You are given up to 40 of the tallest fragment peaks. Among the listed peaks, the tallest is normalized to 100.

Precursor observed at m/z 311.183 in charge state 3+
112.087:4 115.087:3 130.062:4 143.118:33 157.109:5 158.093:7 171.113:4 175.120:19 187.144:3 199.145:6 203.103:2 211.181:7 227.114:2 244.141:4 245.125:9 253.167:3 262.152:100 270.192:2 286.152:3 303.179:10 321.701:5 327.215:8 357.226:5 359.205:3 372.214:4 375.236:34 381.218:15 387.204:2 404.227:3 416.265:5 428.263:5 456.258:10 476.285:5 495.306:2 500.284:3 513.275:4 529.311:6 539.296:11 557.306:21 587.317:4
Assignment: GLRETLSR
Probability correct: 99%
Molecular formula: C38H70N14O13; Calculated mass: 930.5247 Da; Protein: Protein Z-dependent protease inhibitor (SERPINA10, Q9UK55); Organism: Homo sapiens
Marked peaks: 175.120 -> y1, 262.152 -> y2, 375.236 -> y3, 476.285 -> y4, 381.218 -> y6^2+, 171.113 -> b2, 327.215 -> b3, 456.258 -> b4, 557.306 -> b5, 157.109 -> y1-18, 158.093 -> y1-17, 244.141 -> y2-18, 245.125 -> y2-17, 357.226 -> y3-18, 587.317 -> y5-18, 372.214 -> y6-18^2+, 539.296 -> b5-18, 143.118 -> a2, 428.263 -> a4, 529.311 -> a5, 270.192 -> internal-LR, 286.152 -> internal-RE, 500.284 -> internal-LRET, 112.087 -> imm. R-17

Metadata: Sample organism: Homo sapiens. Proteolysis: trypsin. The fragmentation method was HCD.